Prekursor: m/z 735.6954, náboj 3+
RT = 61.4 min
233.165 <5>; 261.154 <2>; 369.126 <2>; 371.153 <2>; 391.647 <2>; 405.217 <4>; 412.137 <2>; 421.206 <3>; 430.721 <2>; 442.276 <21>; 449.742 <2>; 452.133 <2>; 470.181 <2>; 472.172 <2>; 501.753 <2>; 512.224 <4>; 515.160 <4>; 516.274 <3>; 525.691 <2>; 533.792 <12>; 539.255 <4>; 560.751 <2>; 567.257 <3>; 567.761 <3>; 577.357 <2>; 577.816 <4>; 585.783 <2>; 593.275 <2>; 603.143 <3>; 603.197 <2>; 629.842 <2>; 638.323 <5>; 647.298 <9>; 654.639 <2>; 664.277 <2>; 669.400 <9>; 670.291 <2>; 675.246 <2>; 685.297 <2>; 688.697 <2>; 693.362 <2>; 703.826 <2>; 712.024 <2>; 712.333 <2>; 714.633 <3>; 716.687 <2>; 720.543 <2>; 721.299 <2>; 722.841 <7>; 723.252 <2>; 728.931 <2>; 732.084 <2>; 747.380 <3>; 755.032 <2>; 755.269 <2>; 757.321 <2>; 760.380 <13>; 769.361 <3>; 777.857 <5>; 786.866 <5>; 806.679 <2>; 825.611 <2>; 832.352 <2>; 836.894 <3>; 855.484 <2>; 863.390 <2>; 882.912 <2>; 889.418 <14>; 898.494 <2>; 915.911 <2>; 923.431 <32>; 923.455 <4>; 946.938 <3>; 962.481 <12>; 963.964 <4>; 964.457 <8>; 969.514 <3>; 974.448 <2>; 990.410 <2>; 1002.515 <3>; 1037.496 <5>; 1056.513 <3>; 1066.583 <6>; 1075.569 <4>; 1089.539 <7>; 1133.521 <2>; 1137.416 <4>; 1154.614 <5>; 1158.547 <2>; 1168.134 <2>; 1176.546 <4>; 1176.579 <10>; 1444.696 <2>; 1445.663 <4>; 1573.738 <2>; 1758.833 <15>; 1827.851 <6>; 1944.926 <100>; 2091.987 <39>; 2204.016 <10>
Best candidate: LFVSSVQHMSSIEINEEGAK
Match confidence: 0.99
Modified residues: none; Formula: C95H153N25O33S; Monoisotopic mass: 2204.0783 Da; Precursor mass error: -6.3 ppm; Intensity explained: 55%; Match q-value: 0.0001; Precursor neutral mass: 2204.064 Da; Residues the ladder does not order: S5-V6, N15-K20
Marked peaks: 1944.93 y18; 2091.99 y19; 923.43 y17 2+; 1758.83 y16; 889.42 y8; 760.38 y7; 1176.58 y11; 647.30 y6; 964.46 y18-NH3 2+; 722.84 y13 2+; 1089.54 y10; 1827.85 y17-H2O; 233.17 a2; 777.86 y14-H2O 2+; 786.87 y14 2+; 1037.50 y19-H2O 2+; 963.96 y18-H2O 2+; 1002.52 y9; 421.21 int. FVSS; 516.27 b5-H2O; 1158.55 y11-H2O; 449.74 b8 2+; 501.75 y9 2+; 898.49 b8; 1444.70 y13

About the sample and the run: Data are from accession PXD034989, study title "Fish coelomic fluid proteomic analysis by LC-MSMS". The proteins were cleaved with trypsin. These spectra were measured on timsTOF Pro.